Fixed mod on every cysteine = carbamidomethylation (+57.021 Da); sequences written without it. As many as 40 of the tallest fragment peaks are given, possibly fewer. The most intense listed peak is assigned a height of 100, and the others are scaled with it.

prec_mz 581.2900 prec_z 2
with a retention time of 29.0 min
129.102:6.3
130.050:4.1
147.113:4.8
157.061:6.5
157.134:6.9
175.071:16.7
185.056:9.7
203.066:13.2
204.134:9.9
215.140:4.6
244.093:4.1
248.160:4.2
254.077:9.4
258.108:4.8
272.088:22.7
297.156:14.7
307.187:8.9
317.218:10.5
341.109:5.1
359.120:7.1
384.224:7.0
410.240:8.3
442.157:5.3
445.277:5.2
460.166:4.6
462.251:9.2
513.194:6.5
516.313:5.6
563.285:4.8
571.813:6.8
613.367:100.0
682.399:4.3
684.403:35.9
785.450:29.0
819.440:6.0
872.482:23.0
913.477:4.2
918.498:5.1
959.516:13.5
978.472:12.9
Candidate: DSSSTAPAQLGK
Confidence in the match: almost certain
PTMs: none | Molecular formula: C47H80N14O20 | Monoisotopic mass: 1160.5673 Da | Precursor mass error: -1.6 ppm | Bond coverage: 10 of 11 | Protein match: Signal recognition particle receptor subunit beta (SRPRB, Q9Y5M8) | Position in protein: 216-227 | Organism: Homo sapiens | Order taken from the database: D1-S2
Ions assigned: 129.10 [y1-H2O+] | 147.11 [y1+] | 175.07 [a2+] | 185.06 [b2-H2O+] | 203.07 [b2+] | 204.13 [y2+] | 272.09 [b3-H2O+] | 297.16 [internal-PAQ] | 307.19 [y6++] | 317.22 [y3+] | 359.12 [b4-H2O+] | 384.22 [y8-H2O++] | 410.24 [internal-PAQL] | 445.28 [y4+] | 460.17 [b5-H2O+] | 516.31 [y5+] | 613.37 [y6+] | 684.40 [y7+] | 785.45 [y8+] | 872.48 [y9+] | 959.52 [y10+]

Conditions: Sample source (organism): Homo sapiens. MS/MS fragmentation: HCD.